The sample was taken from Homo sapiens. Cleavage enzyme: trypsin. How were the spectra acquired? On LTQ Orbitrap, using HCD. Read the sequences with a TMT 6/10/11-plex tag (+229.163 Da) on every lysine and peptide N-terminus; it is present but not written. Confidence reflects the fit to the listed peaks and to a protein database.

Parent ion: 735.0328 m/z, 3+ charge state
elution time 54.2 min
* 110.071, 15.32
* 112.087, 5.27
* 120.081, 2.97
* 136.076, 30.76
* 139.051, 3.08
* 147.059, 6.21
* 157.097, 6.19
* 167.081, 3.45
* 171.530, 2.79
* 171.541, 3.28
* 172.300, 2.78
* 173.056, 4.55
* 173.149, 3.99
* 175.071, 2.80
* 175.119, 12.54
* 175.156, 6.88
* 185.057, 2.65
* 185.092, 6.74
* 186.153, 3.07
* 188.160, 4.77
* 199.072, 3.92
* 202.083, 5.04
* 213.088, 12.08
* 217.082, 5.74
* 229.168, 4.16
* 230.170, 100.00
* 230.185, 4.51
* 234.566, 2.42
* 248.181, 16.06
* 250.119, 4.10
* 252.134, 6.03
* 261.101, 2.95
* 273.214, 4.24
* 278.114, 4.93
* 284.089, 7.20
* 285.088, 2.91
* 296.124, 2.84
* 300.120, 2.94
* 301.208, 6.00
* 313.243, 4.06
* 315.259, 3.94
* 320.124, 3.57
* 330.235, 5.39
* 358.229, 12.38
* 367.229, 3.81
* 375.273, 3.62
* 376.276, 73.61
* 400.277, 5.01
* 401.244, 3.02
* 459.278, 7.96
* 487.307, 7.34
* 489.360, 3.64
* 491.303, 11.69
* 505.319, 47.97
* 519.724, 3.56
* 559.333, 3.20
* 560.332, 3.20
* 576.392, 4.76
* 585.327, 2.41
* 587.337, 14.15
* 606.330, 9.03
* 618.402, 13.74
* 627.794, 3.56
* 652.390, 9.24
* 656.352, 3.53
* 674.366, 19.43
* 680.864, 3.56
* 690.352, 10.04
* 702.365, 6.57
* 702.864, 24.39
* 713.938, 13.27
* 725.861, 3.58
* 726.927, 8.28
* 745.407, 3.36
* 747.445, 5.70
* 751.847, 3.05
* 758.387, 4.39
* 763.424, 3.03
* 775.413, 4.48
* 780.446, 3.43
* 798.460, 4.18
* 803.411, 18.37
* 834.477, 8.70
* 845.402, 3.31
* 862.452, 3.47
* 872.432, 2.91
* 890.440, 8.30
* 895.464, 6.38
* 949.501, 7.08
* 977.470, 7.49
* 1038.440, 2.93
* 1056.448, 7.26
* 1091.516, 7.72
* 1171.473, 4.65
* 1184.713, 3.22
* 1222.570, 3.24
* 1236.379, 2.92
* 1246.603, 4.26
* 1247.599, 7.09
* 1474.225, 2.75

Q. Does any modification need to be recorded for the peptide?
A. The answer is no.

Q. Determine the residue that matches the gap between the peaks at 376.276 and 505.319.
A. For a gap of 129.043, the match is glutamate (E), with residue mass 129.043.

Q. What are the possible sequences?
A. QTQSESSNYDSELEK
ID confidence: 99%
Other possibilities: none

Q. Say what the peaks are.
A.
  230.17 tag ion
  376.28 y1
  505.32 y2
  136.08 imm. Y
  674.37 b4
  803.41 b5
  587.34 b3
  618.40 y3
  358.23 b1
  834.48 y5
  890.44 b6
  459.28 b2
  1091.52 b8
  977.47 b7
  487.31 y2-H2O
  949.50 y6
  747.45 y4
  330.24 a1
  775.41 a5
  656.35 b4-H2O
  862.45 a6
  872.43 b6-H2O

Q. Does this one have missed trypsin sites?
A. Zero missed sites.

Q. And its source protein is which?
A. Transcriptional regulator ATRX (ATRX, P46100), residues 809 to 823.

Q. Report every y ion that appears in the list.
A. y1, y2, y3, y4, y5 and y6.

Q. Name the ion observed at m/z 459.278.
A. m/z 459.278 represents b2, namely the first 2 residues (QT), charge 1+.